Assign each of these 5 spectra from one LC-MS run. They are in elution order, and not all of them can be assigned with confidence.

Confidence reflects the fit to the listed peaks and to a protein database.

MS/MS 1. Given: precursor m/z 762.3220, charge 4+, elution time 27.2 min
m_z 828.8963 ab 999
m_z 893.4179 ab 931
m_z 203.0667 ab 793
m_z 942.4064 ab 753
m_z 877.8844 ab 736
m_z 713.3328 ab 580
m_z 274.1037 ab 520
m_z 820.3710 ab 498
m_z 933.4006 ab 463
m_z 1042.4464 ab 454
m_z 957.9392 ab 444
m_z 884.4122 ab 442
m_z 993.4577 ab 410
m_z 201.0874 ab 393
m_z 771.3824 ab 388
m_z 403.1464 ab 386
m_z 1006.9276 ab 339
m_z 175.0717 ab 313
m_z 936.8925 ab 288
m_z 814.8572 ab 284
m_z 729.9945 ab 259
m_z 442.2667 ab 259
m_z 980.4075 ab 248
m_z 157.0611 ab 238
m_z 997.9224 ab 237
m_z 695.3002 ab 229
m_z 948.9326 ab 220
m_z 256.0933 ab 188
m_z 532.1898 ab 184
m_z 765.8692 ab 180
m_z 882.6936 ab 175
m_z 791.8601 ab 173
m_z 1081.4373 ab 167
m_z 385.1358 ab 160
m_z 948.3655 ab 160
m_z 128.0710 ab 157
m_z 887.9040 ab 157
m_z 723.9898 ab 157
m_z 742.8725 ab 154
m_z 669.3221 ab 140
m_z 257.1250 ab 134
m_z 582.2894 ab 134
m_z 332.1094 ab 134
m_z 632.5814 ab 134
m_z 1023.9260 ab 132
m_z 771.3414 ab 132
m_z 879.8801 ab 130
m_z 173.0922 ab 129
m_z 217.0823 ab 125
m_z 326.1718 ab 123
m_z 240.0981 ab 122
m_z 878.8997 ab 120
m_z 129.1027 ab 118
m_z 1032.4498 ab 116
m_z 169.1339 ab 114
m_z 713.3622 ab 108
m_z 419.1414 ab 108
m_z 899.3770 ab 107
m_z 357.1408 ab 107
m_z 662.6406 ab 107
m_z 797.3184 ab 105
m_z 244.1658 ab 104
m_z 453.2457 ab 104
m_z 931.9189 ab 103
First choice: QQPVESSEDSSDESDS[+79.9663]SSEEEKKPPTK (very weak, 35%) / QQPVESSEDSSDESDSS[+79.9663]SEEEKKPPTK (very weak, 25%) / QQPVESSEDSSDESDSSS[+79.9663]EEEKKPPTK (very weak, 20%) / QQPVESSEDSSDES[+79.9663]DSSSEEEKKPPTK (very weak, 5%)
The fragments leave the site open.
Annotated peaks (first sequence):
m_z 828.8963 ab 999 ann none
m_z 893.4179 ab 931 ann none
m_z 203.0667 ab 793 ann none
m_z 942.4064 ab 753 ann none
m_z 877.8844 ab 736 ann none
m_z 713.3328 ab 580 ann none
m_z 274.1037 ab 520 ann none
m_z 820.3710 ab 498 ann none
m_z 933.4006 ab 463 ann none
m_z 1042.4464 ab 454 ann none
m_z 957.9392 ab 444 ann none
m_z 884.4122 ab 442 ann none
m_z 993.4577 ab 410 ann none
m_z 201.0874 ab 393 ann none
m_z 771.3824 ab 388 ann none
m_z 403.1464 ab 386 ann none
m_z 1006.9276 ab 339 ann none
m_z 175.0717 ab 313 ann none
m_z 936.8925 ab 288 ann y16++
m_z 814.8572 ab 284 ann y14++
m_z 729.9945 ab 259 ann none
m_z 442.2667 ab 259 ann y4
m_z 980.4075 ab 248 ann y17++
m_z 157.0611 ab 238 ann none
m_z 997.9224 ab 237 ann none
m_z 695.3002 ab 229 ann none
m_z 948.9326 ab 220 ann none
m_z 256.0933 ab 188 ann none
m_z 532.1898 ab 184 ann none
m_z 765.8692 ab 180 ann y14-H3PO4++
m_z 882.6936 ab 175 ann none
m_z 791.8601 ab 173 ann none
m_z 1081.4373 ab 167 ann y19++
m_z 385.1358 ab 160 ann none
m_z 948.3655 ab 160 ann none
m_z 128.0710 ab 157 ann none
m_z 887.9040 ab 157 ann y16-H3PO4++
m_z 723.9898 ab 157 ann none
m_z 742.8725 ab 154 ann none
m_z 669.3221 ab 140 ann b6
m_z 257.1250 ab 134 ann b2
m_z 582.2894 ab 134 ann b5
m_z 332.1094 ab 134 ann none
m_z 632.5814 ab 134 ann none
m_z 1023.9260 ab 132 ann y18++
m_z 771.3414 ab 132 ann y13++
m_z 879.8801 ab 130 ann none
m_z 173.0922 ab 129 ann none
m_z 217.0823 ab 125 ann none
m_z 326.1718 ab 123 ann none
m_z 240.0981 ab 122 ann b2-NH3
m_z 878.8997 ab 120 ann none
m_z 129.1027 ab 118 ann y1-H2O
m_z 1032.4498 ab 116 ann y19-H3PO4++
m_z 169.1339 ab 114 ann none
m_z 713.3622 ab 108 ann none
m_z 419.1414 ab 108 ann none
m_z 899.3770 ab 107 ann none
m_z 357.1408 ab 107 ann none
m_z 662.6406 ab 107 ann none
m_z 797.3184 ab 105 ann none
m_z 244.1658 ab 104 ann none
m_z 453.2457 ab 104 ann b4
m_z 931.9189 ab 103 ann none

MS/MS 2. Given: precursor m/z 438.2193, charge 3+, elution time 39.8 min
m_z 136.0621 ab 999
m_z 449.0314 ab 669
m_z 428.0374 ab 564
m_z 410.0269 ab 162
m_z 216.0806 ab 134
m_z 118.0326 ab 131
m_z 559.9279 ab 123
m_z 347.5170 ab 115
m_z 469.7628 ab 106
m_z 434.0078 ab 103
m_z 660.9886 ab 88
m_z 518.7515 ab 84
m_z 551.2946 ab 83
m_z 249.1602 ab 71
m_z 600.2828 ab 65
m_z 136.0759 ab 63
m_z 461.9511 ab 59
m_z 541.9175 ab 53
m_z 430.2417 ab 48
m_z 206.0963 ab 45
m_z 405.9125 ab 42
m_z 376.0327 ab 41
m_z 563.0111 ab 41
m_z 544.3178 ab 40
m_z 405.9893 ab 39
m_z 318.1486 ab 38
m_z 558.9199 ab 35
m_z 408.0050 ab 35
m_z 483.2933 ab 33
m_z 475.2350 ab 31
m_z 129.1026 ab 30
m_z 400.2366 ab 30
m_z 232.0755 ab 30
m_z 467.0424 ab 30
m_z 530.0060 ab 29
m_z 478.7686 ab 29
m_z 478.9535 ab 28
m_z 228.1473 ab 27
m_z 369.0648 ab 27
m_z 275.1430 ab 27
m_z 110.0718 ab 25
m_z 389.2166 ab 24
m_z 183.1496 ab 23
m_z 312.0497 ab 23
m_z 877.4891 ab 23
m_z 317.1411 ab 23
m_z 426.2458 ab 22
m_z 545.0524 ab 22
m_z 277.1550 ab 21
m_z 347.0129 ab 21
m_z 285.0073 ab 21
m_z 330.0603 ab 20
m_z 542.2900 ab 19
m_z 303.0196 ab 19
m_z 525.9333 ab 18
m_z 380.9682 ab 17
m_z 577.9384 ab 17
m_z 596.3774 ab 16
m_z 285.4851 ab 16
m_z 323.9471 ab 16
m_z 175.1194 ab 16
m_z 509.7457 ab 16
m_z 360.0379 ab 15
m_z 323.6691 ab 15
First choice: IYSPVRS[+79.9663]PSAR (strong, 85%)
Mass error: +1.8 ppm
Annotated peaks:
m_z 136.0621 ab 999 ann none
m_z 449.0314 ab 669 ann none
m_z 428.0374 ab 564 ann none
m_z 410.0269 ab 162 ann none
m_z 216.0806 ab 134 ann none
m_z 118.0326 ab 131 ann none
m_z 559.9279 ab 123 ann none
m_z 347.5170 ab 115 ann none
m_z 469.7628 ab 106 ann y9-H3PO4++
m_z 434.0078 ab 103 ann none
m_z 660.9886 ab 88 ann none
m_z 518.7515 ab 84 ann y9++
m_z 551.2946 ab 83 ann y10-H3PO4++
m_z 249.1602 ab 71 ann a2
m_z 600.2828 ab 65 ann y10++
m_z 136.0759 ab 63 ann immonium Y
m_z 461.9511 ab 59 ann none
m_z 541.9175 ab 53 ann none
m_z 430.2417 ab 48 ann y4
m_z 206.0963 ab 45 ann none
m_z 405.9125 ab 42 ann none
m_z 376.0327 ab 41 ann none
m_z 563.0111 ab 41 ann none
m_z 544.3178 ab 40 ann none
m_z 405.9893 ab 39 ann none
m_z 318.1486 ab 38 ann none
m_z 558.9199 ab 35 ann none
m_z 408.0050 ab 35 ann none
m_z 483.2933 ab 33 ann none
m_z 475.2350 ab 31 ann y8++
m_z 129.1026 ab 30 ann none
m_z 400.2366 ab 30 ann none
m_z 232.0755 ab 30 ann none
m_z 467.0424 ab 30 ann none
m_z 530.0060 ab 29 ann none
m_z 478.7686 ab 29 ann none
m_z 478.9535 ab 28 ann none
m_z 228.1473 ab 27 ann y2-H2O
m_z 369.0648 ab 27 ann none
m_z 275.1430 ab 27 ann none
m_z 110.0718 ab 25 ann none
m_z 389.2166 ab 24 ann none
m_z 183.1496 ab 23 ann none
m_z 312.0497 ab 23 ann none
m_z 877.4891 ab 23 ann none
m_z 317.1411 ab 23 ann none
m_z 426.2458 ab 22 ann y8-H3PO4++
m_z 545.0524 ab 22 ann none
m_z 277.1550 ab 21 ann b2
m_z 347.0129 ab 21 ann none
m_z 285.0073 ab 21 ann none
m_z 330.0603 ab 20 ann none
m_z 542.2900 ab 19 ann none
m_z 303.0196 ab 19 ann none
m_z 525.9333 ab 18 ann none
m_z 380.9682 ab 17 ann none
m_z 577.9384 ab 17 ann none
m_z 596.3774 ab 16 ann none
m_z 285.4851 ab 16 ann none
m_z 323.9471 ab 16 ann none
m_z 175.1194 ab 16 ann y1
m_z 509.7457 ab 16 ann y9-H2O++
m_z 360.0379 ab 15 ann none
m_z 323.6691 ab 15 ann none

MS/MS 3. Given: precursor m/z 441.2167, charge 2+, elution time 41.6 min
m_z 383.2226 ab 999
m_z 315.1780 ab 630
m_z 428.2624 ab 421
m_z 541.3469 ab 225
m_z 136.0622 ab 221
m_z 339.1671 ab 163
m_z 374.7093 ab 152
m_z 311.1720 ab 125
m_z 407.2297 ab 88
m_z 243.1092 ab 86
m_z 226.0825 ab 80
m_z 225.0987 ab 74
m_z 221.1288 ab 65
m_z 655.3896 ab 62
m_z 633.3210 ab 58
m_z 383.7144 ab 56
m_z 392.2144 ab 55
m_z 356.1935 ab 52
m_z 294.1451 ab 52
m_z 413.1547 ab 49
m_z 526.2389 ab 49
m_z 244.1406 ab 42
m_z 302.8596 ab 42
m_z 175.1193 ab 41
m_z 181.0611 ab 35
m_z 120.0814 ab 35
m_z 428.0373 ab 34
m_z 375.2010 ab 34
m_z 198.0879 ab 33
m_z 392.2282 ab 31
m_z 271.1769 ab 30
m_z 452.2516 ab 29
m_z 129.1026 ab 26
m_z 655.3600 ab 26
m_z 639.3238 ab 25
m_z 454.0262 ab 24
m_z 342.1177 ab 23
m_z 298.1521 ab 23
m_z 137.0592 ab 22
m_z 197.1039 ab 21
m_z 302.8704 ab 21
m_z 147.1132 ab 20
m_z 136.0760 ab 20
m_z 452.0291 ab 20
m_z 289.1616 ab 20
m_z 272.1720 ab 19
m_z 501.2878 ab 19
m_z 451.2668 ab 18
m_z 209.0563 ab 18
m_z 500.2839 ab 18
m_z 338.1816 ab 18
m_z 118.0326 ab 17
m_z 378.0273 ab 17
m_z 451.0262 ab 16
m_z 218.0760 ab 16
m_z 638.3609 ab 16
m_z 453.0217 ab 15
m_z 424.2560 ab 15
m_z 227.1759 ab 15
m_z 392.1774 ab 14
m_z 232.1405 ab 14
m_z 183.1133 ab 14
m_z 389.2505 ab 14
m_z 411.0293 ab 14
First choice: QNLLAS[+79.9663]R (strong, 95%)
Mass error: +2.3 ppm
Annotated peaks:
m_z 383.2226 ab 999 ann none
m_z 315.1780 ab 630 ann y3-H3PO4
m_z 428.2624 ab 421 ann y4-H3PO4
m_z 541.3469 ab 225 ann y5-H3PO4
m_z 136.0622 ab 221 ann none
m_z 339.1671 ab 163 ann b3-NH3
m_z 374.7093 ab 152 ann none
m_z 311.1720 ab 125 ann none
m_z 407.2297 ab 88 ann none
m_z 243.1092 ab 86 ann b2
m_z 226.0825 ab 80 ann b2-NH3
m_z 225.0987 ab 74 ann b2-H2O
m_z 221.1288 ab 65 ann none
m_z 655.3896 ab 62 ann y6-H3PO4
m_z 633.3210 ab 58 ann none
m_z 383.7144 ab 56 ann none
m_z 392.2144 ab 55 ann none
m_z 356.1935 ab 52 ann b3
m_z 294.1451 ab 52 ann none
m_z 413.1547 ab 49 ann y3
m_z 526.2389 ab 49 ann y4
m_z 244.1406 ab 42 ann y2-H3PO4
m_z 302.8596 ab 42 ann none
m_z 175.1193 ab 41 ann y1
m_z 181.0611 ab 35 ann none
m_z 120.0814 ab 35 ann none
m_z 428.0373 ab 34 ann none
m_z 375.2010 ab 34 ann none
m_z 198.0879 ab 33 ann none
m_z 392.2282 ab 31 ann p-H3PO4++
m_z 271.1769 ab 30 ann y5-H3PO4++
m_z 452.2516 ab 29 ann b4-NH3
m_z 129.1026 ab 26 ann none
m_z 655.3600 ab 26 ann none
m_z 639.3238 ab 25 ann y5
m_z 454.0262 ab 24 ann none
m_z 342.1177 ab 23 ann y2
m_z 298.1521 ab 23 ann none
m_z 137.0592 ab 22 ann none
m_z 197.1039 ab 21 ann none
m_z 302.8704 ab 21 ann none
m_z 147.1132 ab 20 ann none
m_z 136.0760 ab 20 ann none
m_z 452.0291 ab 20 ann none
m_z 289.1616 ab 20 ann none
m_z 272.1720 ab 19 ann none
m_z 501.2878 ab 19 ann none
m_z 451.2668 ab 18 ann b4-H2O
m_z 209.0563 ab 18 ann none
m_z 500.2839 ab 18 ann none
m_z 338.1816 ab 18 ann b3-H2O
m_z 118.0326 ab 17 ann none
m_z 378.0273 ab 17 ann none
m_z 451.0262 ab 16 ann none
m_z 218.0760 ab 16 ann none
m_z 638.3609 ab 16 ann none
m_z 453.0217 ab 15 ann none
m_z 424.2560 ab 15 ann none
m_z 227.1759 ab 15 ann int(LL)
m_z 392.1774 ab 14 ann none
m_z 232.1405 ab 14 ann none
m_z 183.1133 ab 14 ann none
m_z 389.2505 ab 14 ann none
m_z 411.0293 ab 14 ann none

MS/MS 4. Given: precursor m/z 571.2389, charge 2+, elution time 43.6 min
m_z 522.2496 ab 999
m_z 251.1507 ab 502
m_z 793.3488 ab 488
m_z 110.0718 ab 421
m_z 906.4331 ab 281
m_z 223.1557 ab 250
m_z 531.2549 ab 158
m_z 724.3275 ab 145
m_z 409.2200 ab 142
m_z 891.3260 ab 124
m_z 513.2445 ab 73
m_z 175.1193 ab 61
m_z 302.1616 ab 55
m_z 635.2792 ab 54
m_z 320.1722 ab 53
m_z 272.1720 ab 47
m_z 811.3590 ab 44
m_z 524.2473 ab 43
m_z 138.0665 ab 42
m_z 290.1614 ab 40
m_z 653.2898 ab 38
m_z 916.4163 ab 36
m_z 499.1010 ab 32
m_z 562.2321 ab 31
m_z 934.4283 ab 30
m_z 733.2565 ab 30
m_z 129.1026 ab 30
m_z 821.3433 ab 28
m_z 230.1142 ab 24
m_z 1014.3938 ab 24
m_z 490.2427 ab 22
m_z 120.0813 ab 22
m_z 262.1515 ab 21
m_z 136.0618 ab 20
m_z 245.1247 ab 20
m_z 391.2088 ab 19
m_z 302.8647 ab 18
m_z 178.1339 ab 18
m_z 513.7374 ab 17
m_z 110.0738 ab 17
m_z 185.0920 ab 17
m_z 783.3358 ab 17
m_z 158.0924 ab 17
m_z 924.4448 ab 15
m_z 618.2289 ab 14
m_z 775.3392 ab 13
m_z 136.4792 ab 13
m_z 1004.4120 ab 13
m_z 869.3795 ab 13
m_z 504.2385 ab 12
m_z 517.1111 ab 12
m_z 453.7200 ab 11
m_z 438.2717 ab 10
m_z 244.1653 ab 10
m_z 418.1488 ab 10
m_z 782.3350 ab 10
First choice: HLS[+79.9663]AEDFSR (very strong, 99%)
Mass error: +2.8 ppm
Annotated peaks:
m_z 522.2496 ab 999 ann p-H3PO4++
m_z 251.1507 ab 502 ann b2
m_z 793.3488 ab 488 ann y7-H3PO4
m_z 110.0718 ab 421 ann immonium H
m_z 906.4331 ab 281 ann y8-H3PO4
m_z 223.1557 ab 250 ann a2
m_z 531.2549 ab 158 ann none
m_z 724.3275 ab 145 ann y6
m_z 409.2200 ab 142 ann y3
m_z 891.3260 ab 124 ann y7
m_z 513.2445 ab 73 ann none
m_z 175.1193 ab 61 ann y1
m_z 302.1616 ab 55 ann none
m_z 635.2792 ab 54 ann b6-H3PO4
m_z 320.1722 ab 53 ann b3-H3PO4
m_z 272.1720 ab 47 ann none
m_z 811.3590 ab 44 ann none
m_z 524.2473 ab 43 ann y4
m_z 138.0665 ab 42 ann none
m_z 290.1614 ab 40 ann none
m_z 653.2898 ab 38 ann y5
m_z 916.4163 ab 36 ann none
m_z 499.1010 ab 32 ann none
m_z 562.2321 ab 31 ann p-H2O++
m_z 934.4283 ab 30 ann none
m_z 733.2565 ab 30 ann b6
m_z 129.1026 ab 30 ann none
m_z 821.3433 ab 28 ann none
m_z 230.1142 ab 24 ann none
m_z 1014.3938 ab 24 ann none
m_z 490.2427 ab 22 ann none
m_z 120.0813 ab 22 ann immonium F
m_z 262.1515 ab 21 ann y2
m_z 136.0618 ab 20 ann none
m_z 245.1247 ab 20 ann y2-NH3
m_z 391.2088 ab 19 ann b4-H3PO4
m_z 302.8647 ab 18 ann none
m_z 178.1339 ab 18 ann none
m_z 513.7374 ab 17 ann none
m_z 110.0738 ab 17 ann none
m_z 185.0920 ab 17 ann none
m_z 783.3358 ab 17 ann none
m_z 158.0924 ab 17 ann y1-NH3
m_z 924.4448 ab 15 ann none
m_z 618.2289 ab 14 ann b5
m_z 775.3392 ab 13 ann none
m_z 136.4792 ab 13 ann none
m_z 1004.4120 ab 13 ann y8
m_z 869.3795 ab 13 ann b8-H3PO4
m_z 504.2385 ab 12 ann none
m_z 517.1111 ab 12 ann none
m_z 453.7200 ab 11 ann y8-H3PO4++
m_z 438.2717 ab 10 ann none
m_z 244.1653 ab 10 ann none
m_z 418.1488 ab 10 ann b3
m_z 782.3350 ab 10 ann none

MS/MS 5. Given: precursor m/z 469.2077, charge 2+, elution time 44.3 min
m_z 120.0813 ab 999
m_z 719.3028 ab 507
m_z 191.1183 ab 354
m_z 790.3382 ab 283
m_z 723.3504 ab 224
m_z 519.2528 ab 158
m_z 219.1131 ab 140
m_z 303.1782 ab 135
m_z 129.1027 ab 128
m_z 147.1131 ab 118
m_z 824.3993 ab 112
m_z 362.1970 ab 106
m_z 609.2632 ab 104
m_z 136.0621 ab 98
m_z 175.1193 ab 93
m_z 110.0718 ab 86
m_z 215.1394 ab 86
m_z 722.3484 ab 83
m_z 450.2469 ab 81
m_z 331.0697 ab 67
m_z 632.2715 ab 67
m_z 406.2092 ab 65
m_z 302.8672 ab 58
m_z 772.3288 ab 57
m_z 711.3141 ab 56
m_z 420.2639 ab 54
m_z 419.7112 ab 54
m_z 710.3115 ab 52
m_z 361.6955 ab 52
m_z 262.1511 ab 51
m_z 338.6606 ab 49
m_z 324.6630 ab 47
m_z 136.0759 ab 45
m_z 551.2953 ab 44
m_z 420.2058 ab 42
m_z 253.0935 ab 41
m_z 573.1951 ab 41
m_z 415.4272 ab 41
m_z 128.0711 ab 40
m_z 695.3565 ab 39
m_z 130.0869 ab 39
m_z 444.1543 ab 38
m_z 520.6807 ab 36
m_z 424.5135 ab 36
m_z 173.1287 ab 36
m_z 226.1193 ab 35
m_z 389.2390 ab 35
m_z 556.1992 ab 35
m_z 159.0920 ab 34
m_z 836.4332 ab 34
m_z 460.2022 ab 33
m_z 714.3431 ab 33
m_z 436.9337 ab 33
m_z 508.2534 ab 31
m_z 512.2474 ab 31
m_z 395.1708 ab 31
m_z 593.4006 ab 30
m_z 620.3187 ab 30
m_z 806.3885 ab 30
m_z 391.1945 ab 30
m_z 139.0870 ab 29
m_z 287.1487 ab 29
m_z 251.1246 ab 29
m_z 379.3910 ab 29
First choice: FASY[+79.9663]IEK (very strong, 99%)
Mass error: +1.5 ppm
Annotated peaks:
m_z 120.0813 ab 999 ann immonium F
m_z 719.3028 ab 507 ann y5
m_z 191.1183 ab 354 ann a2
m_z 790.3382 ab 283 ann y6
m_z 723.3504 ab 224 ann none
m_z 519.2528 ab 158 ann none
m_z 219.1131 ab 140 ann b2
m_z 303.1782 ab 135 ann none
m_z 129.1027 ab 128 ann y1-H2O
m_z 147.1131 ab 118 ann y1
m_z 824.3993 ab 112 ann none
m_z 362.1970 ab 106 ann none
m_z 609.2632 ab 104 ann none
m_z 136.0621 ab 98 ann none
m_z 175.1193 ab 93 ann none
m_z 110.0718 ab 86 ann none
m_z 215.1394 ab 86 ann none
m_z 722.3484 ab 83 ann none
m_z 450.2469 ab 81 ann none
m_z 331.0697 ab 67 ann int(SY[+79.9663])
m_z 632.2715 ab 67 ann y4
m_z 406.2092 ab 65 ann none
m_z 302.8672 ab 58 ann none
m_z 772.3288 ab 57 ann y6-H2O
m_z 711.3141 ab 56 ann none
m_z 420.2639 ab 54 ann none
m_z 419.7112 ab 54 ann none
m_z 710.3115 ab 52 ann none
m_z 361.6955 ab 52 ann none
m_z 262.1511 ab 51 ann none
m_z 338.6606 ab 49 ann none
m_z 324.6630 ab 47 ann none
m_z 136.0759 ab 45 ann immonium Y
m_z 551.2953 ab 44 ann none
m_z 420.2058 ab 42 ann none
m_z 253.0935 ab 41 ann none
m_z 573.1951 ab 41 ann int(SY[+79.9663]IE)
m_z 415.4272 ab 41 ann none
m_z 128.0711 ab 40 ann none
m_z 695.3565 ab 39 ann none
m_z 130.0869 ab 39 ann y1-NH3
m_z 444.1543 ab 38 ann int(SY[+79.9663]I)
m_z 520.6807 ab 36 ann none
m_z 424.5135 ab 36 ann none
m_z 173.1287 ab 36 ann none
m_z 226.1193 ab 35 ann none
m_z 389.2390 ab 35 ann y3
m_z 556.1992 ab 35 ann none
m_z 159.0920 ab 34 ann none
m_z 836.4332 ab 34 ann none
m_z 460.2022 ab 33 ann p-H2O++
m_z 714.3431 ab 33 ann none
m_z 436.9337 ab 33 ann none
m_z 508.2534 ab 31 ann none
m_z 512.2474 ab 31 ann none
m_z 395.1708 ab 31 ann none
m_z 593.4006 ab 30 ann none
m_z 620.3187 ab 30 ann none
m_z 806.3885 ab 30 ann none
m_z 391.1945 ab 30 ann none
m_z 139.0870 ab 29 ann none
m_z 287.1487 ab 29 ann none
m_z 251.1246 ab 29 ann none
m_z 379.3910 ab 29 ann none

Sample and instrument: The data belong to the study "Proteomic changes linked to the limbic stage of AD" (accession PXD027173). This sample is of Homo sapiens origin. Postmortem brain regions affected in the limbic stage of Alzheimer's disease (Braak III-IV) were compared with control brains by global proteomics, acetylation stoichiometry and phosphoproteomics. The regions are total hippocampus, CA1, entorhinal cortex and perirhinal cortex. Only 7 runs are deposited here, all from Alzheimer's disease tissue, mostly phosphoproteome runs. The sample: material: brain tissue, entorhinal cortex; clinical group: Alzheimer's disease (Braak stage III-IV); extract: Fe(III)-IMAC phosphopeptide enrichment. For digestion, trypsin was used. Acquisition: HCD on Q Exactive HF.